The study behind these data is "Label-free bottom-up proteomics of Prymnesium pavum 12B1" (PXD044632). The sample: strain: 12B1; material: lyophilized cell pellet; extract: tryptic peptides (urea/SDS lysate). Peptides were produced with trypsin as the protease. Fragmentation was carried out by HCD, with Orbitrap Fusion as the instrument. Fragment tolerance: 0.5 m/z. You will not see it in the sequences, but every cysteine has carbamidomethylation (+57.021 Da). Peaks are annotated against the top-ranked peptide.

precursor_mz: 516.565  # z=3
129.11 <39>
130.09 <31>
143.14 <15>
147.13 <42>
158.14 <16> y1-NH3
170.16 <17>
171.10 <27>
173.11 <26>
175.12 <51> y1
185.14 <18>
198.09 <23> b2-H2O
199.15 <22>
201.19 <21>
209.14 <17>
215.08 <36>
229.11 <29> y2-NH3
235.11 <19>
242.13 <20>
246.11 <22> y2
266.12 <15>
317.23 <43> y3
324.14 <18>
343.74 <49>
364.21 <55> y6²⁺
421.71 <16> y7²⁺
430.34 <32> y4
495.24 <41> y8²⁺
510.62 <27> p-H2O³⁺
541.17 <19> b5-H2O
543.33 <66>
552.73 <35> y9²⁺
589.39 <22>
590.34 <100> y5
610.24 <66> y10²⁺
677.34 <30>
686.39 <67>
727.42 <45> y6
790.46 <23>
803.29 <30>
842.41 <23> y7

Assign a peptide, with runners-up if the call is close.
QSLDDFDHCLAAR [firm, 99%]

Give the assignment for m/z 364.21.
For m/z 364.21, the assignment is y6²⁺: the last 6 residues (HCLAAR), charge 2+.

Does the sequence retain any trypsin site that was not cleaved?
The peptide contains none.

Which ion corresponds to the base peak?
m/z: 590.34 | Ion: y5 | Description: the last 5 residues (CLAAR), charge 1+

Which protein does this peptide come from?
Uncharacterized protein (AB1Y20_010594, A0AB34IRV4), residues 46 to 58.